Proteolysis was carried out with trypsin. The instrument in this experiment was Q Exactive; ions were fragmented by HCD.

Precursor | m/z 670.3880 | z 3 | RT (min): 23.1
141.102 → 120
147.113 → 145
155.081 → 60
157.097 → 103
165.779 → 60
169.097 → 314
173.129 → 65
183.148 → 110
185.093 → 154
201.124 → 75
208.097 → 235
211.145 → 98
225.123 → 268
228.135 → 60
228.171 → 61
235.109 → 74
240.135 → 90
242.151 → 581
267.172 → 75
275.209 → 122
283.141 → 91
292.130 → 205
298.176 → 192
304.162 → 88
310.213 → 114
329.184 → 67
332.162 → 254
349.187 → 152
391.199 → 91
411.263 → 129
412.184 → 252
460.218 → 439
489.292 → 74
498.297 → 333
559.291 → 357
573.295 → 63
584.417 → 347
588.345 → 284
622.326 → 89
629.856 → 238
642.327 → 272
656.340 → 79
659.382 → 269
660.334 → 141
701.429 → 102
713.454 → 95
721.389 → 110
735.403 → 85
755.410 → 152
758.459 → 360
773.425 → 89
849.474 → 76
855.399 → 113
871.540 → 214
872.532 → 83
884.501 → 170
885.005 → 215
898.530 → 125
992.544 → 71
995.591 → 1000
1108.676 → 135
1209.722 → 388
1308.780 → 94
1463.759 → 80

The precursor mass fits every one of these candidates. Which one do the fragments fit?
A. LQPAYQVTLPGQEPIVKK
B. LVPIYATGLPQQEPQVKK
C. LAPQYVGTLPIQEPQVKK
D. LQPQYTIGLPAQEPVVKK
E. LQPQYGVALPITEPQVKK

The peptide is LQPAYQVTLPGQEPIVKK (A). Tally of matched b and y ions: 13 for A, 4 for B, 3 for C, 8 for D and 4 for E.

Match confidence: 99%
Matched peaks:
147.113,y1
225.123,b2-NH3
242.151,b2
275.209,y2
283.141,internal PGQ
310.213,internal PIV
329.184,internal QVT
332.162,internal PAY
391.199,internal YQV
411.263,internal VTLP
412.184,internal PGQE
460.218,internal QPAY
489.292,y9-H2O++
498.297,y9++
559.291,internal PAYQV
573.295,b5
584.417,y5
660.334,internal PAYQVT
713.454,y6
884.501,y16++
885.005,y16++ isotope
898.530,y8
995.591,y9
1108.676,y10
1209.722,y11
1308.780,y12